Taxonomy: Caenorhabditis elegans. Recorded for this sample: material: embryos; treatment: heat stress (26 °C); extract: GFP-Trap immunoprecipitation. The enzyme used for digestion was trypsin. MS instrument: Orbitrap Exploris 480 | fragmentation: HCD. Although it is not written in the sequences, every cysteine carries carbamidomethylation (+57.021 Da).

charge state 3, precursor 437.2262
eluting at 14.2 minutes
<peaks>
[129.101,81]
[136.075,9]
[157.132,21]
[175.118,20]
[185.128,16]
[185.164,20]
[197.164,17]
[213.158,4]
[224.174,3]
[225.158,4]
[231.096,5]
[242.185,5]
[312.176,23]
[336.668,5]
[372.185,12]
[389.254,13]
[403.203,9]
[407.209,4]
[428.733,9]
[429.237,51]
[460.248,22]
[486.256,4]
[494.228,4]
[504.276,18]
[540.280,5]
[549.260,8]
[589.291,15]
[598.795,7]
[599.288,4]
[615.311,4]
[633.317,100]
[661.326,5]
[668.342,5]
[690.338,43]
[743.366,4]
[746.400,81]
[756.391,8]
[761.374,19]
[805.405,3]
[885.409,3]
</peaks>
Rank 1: IVYEHQIDHR, almost certain, 99%
PTMs: none; Elemental formula: C58H88N18O17; Calculated monoisotopic mass: 1308.6575 Da; Precursor error: -0.5 ppm; Matched intensity: 16%; Bond coverage: 7 of 9; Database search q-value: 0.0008; Source protein: DIS3-like exonuclease 2 (disl-2, Q09568); Protein positions: 296-305; Protein's organism: Caenorhabditis elegans
Explained peaks:
<peaks>
[129.101,81] none
[136.075,9] immonium Y
[157.132,21] none
[175.118,20] y1
[185.128,16] none
[185.164,20] a2
[197.164,17] none
[213.158,4] b2
[224.174,3] none
[225.158,4] none
[231.096,5] none
[242.185,5] none
[312.176,23] y2
[336.668,5] none
[372.185,12] none
[389.254,13] none
[403.203,9] y6++
[407.209,4] none
[428.733,9] none
[429.237,51] none
[460.248,22] none
[486.256,4] none
[494.228,4] none
[504.276,18] none
[540.280,5] y4
[549.260,8] y8++
[589.291,15] none
[598.795,7] y9++
[599.288,4] none
[615.311,4] none
[633.317,100] none
[661.326,5] none
[668.342,5] y5
[690.338,43] none
[743.366,4] none
[746.400,81] none
[756.391,8] none
[761.374,19] none
[805.405,3] y6
[885.409,3] none
</peaks>